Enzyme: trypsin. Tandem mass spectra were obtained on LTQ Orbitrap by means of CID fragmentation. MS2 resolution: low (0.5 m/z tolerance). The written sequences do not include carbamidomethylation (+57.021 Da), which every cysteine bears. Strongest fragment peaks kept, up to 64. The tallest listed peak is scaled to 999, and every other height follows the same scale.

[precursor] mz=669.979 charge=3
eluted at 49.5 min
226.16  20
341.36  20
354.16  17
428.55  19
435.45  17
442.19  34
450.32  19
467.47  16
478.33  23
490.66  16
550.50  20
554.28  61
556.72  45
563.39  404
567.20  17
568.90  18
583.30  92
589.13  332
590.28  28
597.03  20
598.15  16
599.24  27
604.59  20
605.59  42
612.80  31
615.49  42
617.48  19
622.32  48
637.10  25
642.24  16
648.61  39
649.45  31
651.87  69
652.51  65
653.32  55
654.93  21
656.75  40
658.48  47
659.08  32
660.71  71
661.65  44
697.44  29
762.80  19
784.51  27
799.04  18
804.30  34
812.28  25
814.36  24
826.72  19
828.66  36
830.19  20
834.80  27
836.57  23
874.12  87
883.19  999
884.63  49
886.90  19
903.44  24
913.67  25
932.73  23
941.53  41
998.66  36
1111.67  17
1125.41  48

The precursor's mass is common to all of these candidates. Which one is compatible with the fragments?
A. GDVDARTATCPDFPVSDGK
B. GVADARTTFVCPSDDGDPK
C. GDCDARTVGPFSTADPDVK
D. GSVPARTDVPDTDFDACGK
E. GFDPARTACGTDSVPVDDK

The peptide is GSVPARTDVPDTDFDACGK (D).

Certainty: high
Annotated peaks:
y16++ 883.19
y10++ 563.39
y16+++ 589.13
y16-H2O+++ or y16-NH3+++ 583.30
y16-H2O++ 874.12
y10+ 1125.41
b9++ 442.19
y11++ 612.80
y6+ 697.44
b8+ 784.51
y7+ 812.28
b4+ 341.36